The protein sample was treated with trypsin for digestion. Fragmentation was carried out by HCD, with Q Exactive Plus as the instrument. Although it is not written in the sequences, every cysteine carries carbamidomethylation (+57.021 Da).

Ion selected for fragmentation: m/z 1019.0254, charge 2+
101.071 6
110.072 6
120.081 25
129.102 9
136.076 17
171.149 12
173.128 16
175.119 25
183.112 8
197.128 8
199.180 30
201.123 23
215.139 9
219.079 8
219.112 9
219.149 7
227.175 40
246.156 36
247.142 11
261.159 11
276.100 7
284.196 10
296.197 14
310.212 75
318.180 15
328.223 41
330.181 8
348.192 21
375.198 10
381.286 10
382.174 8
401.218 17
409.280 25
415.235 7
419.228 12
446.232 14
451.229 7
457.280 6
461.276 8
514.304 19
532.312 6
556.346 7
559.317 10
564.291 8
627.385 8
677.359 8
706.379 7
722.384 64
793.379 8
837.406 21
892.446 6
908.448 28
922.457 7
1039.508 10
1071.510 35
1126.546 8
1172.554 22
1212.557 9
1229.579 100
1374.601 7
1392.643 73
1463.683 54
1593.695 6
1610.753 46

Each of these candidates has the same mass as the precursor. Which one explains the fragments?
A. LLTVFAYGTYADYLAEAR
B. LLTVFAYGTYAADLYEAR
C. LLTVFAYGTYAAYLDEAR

Selected: A, LLTVFAYGTYADYLAEAR.

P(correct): 99%
Fragment matches: 120.081 imm F, 136.076 imm Y, 173.128 TV-CO internal, 175.119 y1, 183.112 TV-H2O internal, 197.128 LT-H2O internal, 199.180 a2, 201.123 TV internal, 215.139 LT internal, 219.112 FA internal, 219.149 VF-CO internal, 227.175 b2, 246.156 y2, 247.142 VF internal, 310.212 b3-H2O, 318.180 VFA internal, 328.223 b3, 330.181 TVF-H2O internal, 348.192 TVF internal, 375.198 y3, 382.174 FAY internal, 409.280 b4-H2O, 419.228 TVFA internal, 446.232 y4, 461.276 LTVF internal, 556.346 b5-H2O, 559.317 y5, 627.385 b6-H2O, 722.384 y6, 837.406 y7, 908.448 y8, 1071.510 y9, 1172.554 y10, 1212.557 y11-NH3, 1229.579 y11, 1392.643 y12, 1463.683 y13, 1610.753 y14